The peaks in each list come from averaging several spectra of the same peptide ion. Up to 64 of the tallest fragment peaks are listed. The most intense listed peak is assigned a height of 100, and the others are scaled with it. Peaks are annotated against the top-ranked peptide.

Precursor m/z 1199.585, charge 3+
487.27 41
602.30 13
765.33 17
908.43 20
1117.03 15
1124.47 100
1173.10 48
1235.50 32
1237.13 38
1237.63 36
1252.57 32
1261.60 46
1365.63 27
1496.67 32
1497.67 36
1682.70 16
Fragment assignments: y9 1124.47; b22^2 1173.10; b11 1261.60; y4 487.27; b23^2 1237.13; y10-NH3 1235.50; y10 1252.57; y12 1496.67; y11 1365.63; b17^2 908.43; y6 765.33; y14 1682.70; b21^2 1117.03; y5 602.30
Call: YC(+57.02)VRPNSGVIDPGSIVTVSVMLQPFDYDPNEK (confidence 90%)
Calculated mass: 3595.7327 Da
Matched intensity: 87%
Protein: Vesicle-associated membrane protein-associated protein A (Vapa, Q9Z270)
Residues: 59-90
Protein's organism: Rattus norvegicus
Residues whose order the peaks leave open: Y1-D11, P12-T17, S19-V20, P24-D26, P29-K32

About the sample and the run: Organism of origin: Rattus norvegicus. These are CID spectra. MS2 resolution: low (0.5 m/z tolerance).